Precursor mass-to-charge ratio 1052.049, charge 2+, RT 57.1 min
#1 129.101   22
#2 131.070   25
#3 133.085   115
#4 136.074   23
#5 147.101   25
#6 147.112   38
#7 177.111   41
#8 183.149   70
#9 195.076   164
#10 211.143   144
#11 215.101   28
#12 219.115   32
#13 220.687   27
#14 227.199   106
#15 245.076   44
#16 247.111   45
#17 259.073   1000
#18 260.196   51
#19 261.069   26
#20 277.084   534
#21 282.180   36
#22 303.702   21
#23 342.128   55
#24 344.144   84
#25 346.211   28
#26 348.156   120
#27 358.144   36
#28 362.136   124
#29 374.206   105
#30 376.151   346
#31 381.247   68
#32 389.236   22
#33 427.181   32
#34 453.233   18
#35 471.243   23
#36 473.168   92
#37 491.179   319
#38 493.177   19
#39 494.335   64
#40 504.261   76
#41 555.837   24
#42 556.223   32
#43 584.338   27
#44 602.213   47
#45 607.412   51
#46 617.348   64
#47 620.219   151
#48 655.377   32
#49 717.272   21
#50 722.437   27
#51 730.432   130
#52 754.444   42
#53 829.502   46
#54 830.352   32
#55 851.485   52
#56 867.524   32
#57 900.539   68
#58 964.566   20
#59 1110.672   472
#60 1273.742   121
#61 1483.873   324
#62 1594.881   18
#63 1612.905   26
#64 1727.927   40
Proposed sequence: [Acetyl]-SM[Oxidation]VDEPLYPIAVLIDELK - 99%
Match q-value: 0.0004
Peak assignments: y1-H2O = 129.101, imm Y = 136.074, y1 = 147.112, internal-PL-CO = 183.149, internal-PL = 211.143, internal-VD = 215.101, internal-M[Oxidation]V-CO = 219.115, internal-DE = 245.076, internal-M[Oxidation]V = 247.111, b2-H2O = 259.073, y2 = 260.196, b2 = 277.084, internal-PIA = 282.180, internal-DEP = 342.128, internal-VDE = 344.144, a3 = 348.156, b3-H2O = 358.144, internal-M[Oxidation]VD = 362.136, internal-PLY = 374.206, b3 = 376.151, internal-PIAV = 381.247, y3 = 389.236, b4-CH4SO = 427.181, internal-LIDE = 471.243, b4-H2O = 473.168, b4 = 491.179, internal-PIAVL = 494.335, y4 = 504.261, y10 2+ = 555.837, b5-CH4SO = 556.223, internal-PLYPI = 584.338, b5-H2O = 602.213, internal-PIAVLI = 607.412, y5 = 617.348, b5 = 620.219, internal-PLYPIA = 655.377, b6 = 717.272, y6 = 730.432, y7 = 829.502, b7 = 830.352, y8 = 900.539, y10 = 1110.672, y11 = 1273.742, y13 = 1483.873, y14-H2O = 1594.881, y14 = 1612.905, y15 = 1727.927

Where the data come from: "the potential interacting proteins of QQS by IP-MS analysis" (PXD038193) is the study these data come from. The material is from Arabidopsis thaliana. The digesting enzyme was trypsin. These are HCD spectra acquired on LTQ.